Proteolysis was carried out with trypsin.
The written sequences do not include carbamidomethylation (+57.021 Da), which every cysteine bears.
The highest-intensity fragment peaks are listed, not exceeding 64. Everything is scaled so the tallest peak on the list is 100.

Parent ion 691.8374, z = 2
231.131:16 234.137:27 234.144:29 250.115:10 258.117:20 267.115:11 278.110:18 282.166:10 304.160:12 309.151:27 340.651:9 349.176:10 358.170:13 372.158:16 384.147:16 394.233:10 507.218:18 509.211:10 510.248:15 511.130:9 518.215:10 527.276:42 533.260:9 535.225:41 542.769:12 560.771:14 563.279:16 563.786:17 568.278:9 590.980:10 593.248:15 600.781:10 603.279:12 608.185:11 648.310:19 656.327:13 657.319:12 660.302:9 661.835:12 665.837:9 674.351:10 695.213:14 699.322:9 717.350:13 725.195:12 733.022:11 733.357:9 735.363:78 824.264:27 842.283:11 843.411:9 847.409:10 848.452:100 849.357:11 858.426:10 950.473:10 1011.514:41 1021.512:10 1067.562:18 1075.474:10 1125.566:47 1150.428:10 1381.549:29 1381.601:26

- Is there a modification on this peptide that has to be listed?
  No modification to report.

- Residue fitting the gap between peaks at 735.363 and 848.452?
  The spacing comes out at 113.089. That corresponds to leucine or isoleucine (L/I), residue mass 113.084.

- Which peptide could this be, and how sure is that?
  AWNYICDLISK
ID confidence: secure

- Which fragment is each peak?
  y2 at 234.144; b4 at 535.225; y9²⁺ at 563.279; y9²⁺ isotope at 563.786; b5 at 648.310; y10²⁺ at 656.327; y6-H2O at 717.350; y6 at 735.363; y7 at 848.452; y8 at 1011.514; y9 at 1125.566

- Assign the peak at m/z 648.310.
  The peak at m/z 648.310 comes from b5, that is, the first 5 residues (AWNYI), charge 1+.

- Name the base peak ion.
  The ion y7 gives the peak at m/z 848.452; it corresponds to the last 7 residues (ICDLISK), charge 1+.

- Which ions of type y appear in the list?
  y2, y6, y7, y8, y9 and y10.

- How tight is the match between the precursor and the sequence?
  By calculation the m/z is 691.8423, which means an error of -7.1 ppm.